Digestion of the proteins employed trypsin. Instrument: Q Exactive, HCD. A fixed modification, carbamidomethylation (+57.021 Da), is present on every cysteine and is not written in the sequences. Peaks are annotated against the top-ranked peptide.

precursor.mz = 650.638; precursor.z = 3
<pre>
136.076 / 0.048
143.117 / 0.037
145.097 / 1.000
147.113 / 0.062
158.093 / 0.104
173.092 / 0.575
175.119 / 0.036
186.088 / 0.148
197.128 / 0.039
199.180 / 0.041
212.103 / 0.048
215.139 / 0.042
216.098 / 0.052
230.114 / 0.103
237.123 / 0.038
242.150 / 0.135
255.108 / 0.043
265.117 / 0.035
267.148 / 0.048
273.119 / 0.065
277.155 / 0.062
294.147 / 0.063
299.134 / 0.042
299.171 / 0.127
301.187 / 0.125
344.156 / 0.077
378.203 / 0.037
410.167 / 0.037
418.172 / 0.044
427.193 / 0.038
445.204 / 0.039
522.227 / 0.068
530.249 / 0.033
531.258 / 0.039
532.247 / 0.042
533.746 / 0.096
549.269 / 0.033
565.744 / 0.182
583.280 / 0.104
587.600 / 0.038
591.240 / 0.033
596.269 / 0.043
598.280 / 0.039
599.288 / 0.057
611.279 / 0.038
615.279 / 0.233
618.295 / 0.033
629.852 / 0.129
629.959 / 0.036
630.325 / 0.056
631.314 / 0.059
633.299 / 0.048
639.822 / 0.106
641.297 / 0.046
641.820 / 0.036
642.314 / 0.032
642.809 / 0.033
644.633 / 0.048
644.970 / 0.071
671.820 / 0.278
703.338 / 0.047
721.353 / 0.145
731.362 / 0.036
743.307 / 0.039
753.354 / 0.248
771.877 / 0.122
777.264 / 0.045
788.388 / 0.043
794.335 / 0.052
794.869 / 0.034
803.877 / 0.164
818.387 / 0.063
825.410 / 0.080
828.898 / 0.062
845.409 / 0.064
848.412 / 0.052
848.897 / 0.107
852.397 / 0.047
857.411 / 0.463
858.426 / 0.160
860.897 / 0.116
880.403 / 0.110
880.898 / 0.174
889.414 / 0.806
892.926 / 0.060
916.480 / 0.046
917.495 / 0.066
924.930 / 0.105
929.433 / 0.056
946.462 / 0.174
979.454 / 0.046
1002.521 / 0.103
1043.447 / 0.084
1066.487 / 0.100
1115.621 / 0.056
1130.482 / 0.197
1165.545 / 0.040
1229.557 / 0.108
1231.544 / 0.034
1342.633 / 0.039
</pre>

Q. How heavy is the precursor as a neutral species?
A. M = (m/z − 1.00728) × 3 = 1948.892 Da.

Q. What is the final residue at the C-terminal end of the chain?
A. Lysine, K.

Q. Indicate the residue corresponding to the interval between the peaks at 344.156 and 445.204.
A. That is a gap of 101.048, so it matches threonine (T) (residue mass 101.048).

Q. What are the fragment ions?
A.
147.113 y1 +K
294.147 y2 +M(+15.99)
596.269 y5 +SSQ
743.307 y6 +M(+15.99)
1043.447 y9 +GKD
522.227 y9²⁺
1130.482 y10 +S
565.744 y10²⁺
1229.557 y11 +V
615.279 y11²⁺
1342.633 y12 +L
671.820 y12²⁺
753.354 y13²⁺ +Y
803.877 y14²⁺ +T
860.897 y15²⁺ +N
889.414 y16²⁺ +G
924.930 y17²⁺ +A
173.092 b2 +TA
230.114 b3 +G
344.156 b4 +N
445.204 b5 +T
721.353 b7 +YL
794.335 y7-CH4SO
979.454 y9-CH4SO
1066.487 y10-CH4SO
533.746 y10-CH4SO²⁺
1165.545 y11-CH4SO
583.280 y11-CH4SO²⁺
639.822 y12-CH4SO²⁺
771.877 y14-CH4SO²⁺
794.869 y14-H2O²⁺
828.898 y15-CH4SO²⁺
857.411 y16-CH4SO²⁺
880.403 y16-H2O²⁺
880.898 y16-NH3²⁺
892.926 y17-CH4SO²⁺
212.103 b3-H2O
427.193 b5-H2O
591.240 b6-NH3
703.338 b7-H2O
946.462 b10-H2O
145.097 a2
644.633 precursor-H2O³⁺
216.098 int NT
237.123 int TY-CO
255.108 int GNT-H2O
265.117 int TY
273.119 int GNT
277.155 int YL
378.203 int TYL
136.076 imm Y
644.970 precursor-H2O³⁺ 13C

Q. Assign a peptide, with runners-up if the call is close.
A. TAGNTYLVSGKDM(+15.99)SSQM(+15.99)K
Confidence: confident, 99%